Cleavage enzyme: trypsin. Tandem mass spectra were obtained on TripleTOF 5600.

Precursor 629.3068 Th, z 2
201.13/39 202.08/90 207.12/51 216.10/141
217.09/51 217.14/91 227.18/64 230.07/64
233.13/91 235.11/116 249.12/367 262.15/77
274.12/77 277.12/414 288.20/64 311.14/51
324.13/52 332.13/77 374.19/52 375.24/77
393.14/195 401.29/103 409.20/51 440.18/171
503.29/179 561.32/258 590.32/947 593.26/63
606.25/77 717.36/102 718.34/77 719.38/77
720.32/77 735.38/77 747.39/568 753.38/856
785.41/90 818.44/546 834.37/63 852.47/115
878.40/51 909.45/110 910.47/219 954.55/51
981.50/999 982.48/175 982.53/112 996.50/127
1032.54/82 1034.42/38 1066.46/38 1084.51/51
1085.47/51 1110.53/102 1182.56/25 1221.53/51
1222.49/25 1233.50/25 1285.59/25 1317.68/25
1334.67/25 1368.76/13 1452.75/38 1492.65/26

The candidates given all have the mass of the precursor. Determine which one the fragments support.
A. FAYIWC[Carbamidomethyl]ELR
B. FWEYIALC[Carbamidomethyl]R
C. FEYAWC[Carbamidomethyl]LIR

Choice C (FEYAWC[Carbamidomethyl]LIR).

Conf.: very strong
Fragment annotation: y7 981.50, y5 747.39, y6 818.44, b2 277.12, a2 249.12, y4 561.32, b3 440.18, y3 401.29, y8 1110.53